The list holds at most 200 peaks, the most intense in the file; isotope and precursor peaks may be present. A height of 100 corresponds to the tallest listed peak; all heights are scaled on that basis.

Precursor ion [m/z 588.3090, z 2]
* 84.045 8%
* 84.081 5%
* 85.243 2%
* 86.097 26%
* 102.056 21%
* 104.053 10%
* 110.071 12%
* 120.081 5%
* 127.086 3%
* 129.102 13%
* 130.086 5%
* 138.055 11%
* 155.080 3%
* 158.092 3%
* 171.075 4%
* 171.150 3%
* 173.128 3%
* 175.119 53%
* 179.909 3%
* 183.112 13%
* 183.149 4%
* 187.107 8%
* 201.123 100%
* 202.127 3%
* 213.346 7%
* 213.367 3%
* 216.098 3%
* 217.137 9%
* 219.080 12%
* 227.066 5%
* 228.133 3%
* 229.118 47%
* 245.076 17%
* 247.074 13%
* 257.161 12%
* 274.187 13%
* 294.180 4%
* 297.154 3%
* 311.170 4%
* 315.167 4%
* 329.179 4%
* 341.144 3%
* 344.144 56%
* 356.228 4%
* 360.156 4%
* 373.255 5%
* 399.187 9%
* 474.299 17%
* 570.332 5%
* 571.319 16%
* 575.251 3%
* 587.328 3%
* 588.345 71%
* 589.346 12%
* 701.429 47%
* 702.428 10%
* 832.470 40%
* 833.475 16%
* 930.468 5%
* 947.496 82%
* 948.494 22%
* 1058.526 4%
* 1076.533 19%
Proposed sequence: VEDMLNTVVR (99%)
Chemical formula: C49H86N14O17S
Monoisotopic mass: 1174.6016 Da
Error: +1.6 ppm
Explained intensity: 76%
Assignments:
  175.119 y_1
  274.187 y_2
  373.255 y_3
  474.299 y_4
  701.429 y_6
  832.470 y_7
  947.496 y_8
  1076.533 y_9
  229.118 b_2
  344.144 b_3
  158.092 y_1-NH3
  257.161 y_2-NH3
  356.228 y_3-NH3
  570.332 y_5-H2O
  571.319 y_5-NH3
  930.468 y_8-NH3
  1058.526 y_9-H2O
  201.123 a_2
  216.098 internal-NT
  219.080 internal-DM-CO
  227.066 internal-ED-H2O
  228.133 internal-LN
  245.076 internal-ED
  247.074 internal-DM
  297.154 internal-NTV-H2O
  311.170 internal-LNT-H2O
  315.167 internal-NTV
  329.179 internal-LNT
  360.156 internal-DML
  84.045 imm(E-H2O)
  86.097 imm(L/I)
  102.056 imm(E)
  104.053 imm(M)
  202.127 a_2 13C
  702.428 y_6 13C
  833.475 y_7 13C
  948.494 y_8 13C

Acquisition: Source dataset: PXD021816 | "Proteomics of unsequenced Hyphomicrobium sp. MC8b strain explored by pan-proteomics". The sample analysed here came from Hyphomicrobium sp. MC8b. Sample details: strain: MC8b; material: cells; medium: mineral minimal medium; time: exponential phase; genome: PRJEB40967. Digest: trypsin. Tandem mass spectra were obtained on Q Exactive HF.